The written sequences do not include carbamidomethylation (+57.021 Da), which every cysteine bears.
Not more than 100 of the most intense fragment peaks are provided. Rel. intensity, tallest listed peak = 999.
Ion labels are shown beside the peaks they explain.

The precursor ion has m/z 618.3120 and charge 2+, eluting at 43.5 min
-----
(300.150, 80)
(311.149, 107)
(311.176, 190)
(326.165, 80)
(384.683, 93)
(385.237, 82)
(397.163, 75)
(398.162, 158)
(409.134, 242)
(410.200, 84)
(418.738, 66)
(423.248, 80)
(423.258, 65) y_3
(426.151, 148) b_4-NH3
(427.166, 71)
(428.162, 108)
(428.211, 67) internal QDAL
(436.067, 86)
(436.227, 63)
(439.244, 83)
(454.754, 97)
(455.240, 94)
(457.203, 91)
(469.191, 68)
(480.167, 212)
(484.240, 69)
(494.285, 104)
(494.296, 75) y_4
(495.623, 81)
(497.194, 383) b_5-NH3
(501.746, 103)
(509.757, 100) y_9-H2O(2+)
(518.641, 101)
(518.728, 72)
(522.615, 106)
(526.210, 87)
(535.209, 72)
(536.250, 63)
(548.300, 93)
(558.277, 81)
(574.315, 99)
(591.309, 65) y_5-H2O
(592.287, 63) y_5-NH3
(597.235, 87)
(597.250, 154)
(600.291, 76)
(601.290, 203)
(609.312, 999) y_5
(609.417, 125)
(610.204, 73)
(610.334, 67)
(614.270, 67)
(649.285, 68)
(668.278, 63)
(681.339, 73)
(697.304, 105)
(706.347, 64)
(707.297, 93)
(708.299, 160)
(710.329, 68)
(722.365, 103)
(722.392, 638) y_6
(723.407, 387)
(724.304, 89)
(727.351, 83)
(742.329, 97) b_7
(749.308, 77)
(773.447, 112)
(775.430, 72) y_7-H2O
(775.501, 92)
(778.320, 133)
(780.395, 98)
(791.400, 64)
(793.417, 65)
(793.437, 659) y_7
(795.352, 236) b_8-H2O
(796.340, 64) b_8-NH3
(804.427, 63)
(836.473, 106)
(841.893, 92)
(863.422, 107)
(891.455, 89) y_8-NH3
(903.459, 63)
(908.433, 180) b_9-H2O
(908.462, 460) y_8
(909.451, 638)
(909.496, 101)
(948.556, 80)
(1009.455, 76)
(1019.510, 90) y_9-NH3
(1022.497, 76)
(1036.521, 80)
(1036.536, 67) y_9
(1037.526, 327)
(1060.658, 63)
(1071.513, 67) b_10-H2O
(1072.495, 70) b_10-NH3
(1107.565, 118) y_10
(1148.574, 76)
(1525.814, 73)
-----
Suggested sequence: QAQDALDALYK (confident)
Formula: C54H86N14O19 | Calculated mass: 1234.6194 Da | Error: -8.0 ppm | Bond coverage: 8 of 10

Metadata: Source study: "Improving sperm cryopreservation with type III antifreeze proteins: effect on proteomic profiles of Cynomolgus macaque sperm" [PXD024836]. Conditions of this sample: organism: Macaca fascicularis; material: sperm. Peptides were generated by digestion with trypsin. The mass spectrometer used for acquisition was timsTOF Pro.